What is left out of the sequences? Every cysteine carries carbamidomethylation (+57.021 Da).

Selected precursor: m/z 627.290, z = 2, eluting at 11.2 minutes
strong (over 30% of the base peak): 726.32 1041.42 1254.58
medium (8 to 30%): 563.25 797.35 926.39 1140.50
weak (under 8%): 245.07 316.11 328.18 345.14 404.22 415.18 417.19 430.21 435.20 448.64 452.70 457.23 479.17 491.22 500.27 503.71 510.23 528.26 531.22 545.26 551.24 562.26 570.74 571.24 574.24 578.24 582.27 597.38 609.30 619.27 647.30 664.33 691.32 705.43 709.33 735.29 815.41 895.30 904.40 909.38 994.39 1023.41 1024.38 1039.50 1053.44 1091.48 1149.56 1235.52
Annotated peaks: y3 = 435.20, y4 = 563.25, y5 = 726.32, y6 = 797.35, y7 = 926.39, y8 = 1041.42, y9 = 1140.50, y9++ = 570.74, b3 = 328.18, b4 = 457.23, b5 = 528.26, b6 = 691.32, y3-H2O = 417.19, y7-NH3 = 909.38, y8-H2O = 1023.41, y8-NH3 = 1024.38, a5 = 500.27, internal-DEA = 316.11, internal-VDEA = 415.18, internal-DEAY = 479.17, internal-AYQQ = 491.22
Sequences that fit:
  IVDEAYQQCK, 99%
Modified residues: only the fixed ones | Monoisotopic mass: 1252.5758 Da | Matched intensity: 67% | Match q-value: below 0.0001 | Protein match: AAA+ ATPase domain-containing protein (PDIGIT_LOCUS6185, A0A9W4UD28) | Position in protein: 801-810 | Species: Periconia digitata | Precursor neutral mass: 1252.565 Da | Residues the ladder does not order: Q8-K10

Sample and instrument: The sample was taken from Periconia digitata. Conditions of this sample: strain: Y3 (CNCM I-4278); material: mycelium. Digestion was done with trypsin. Spectra were acquired on timsTOF Pro.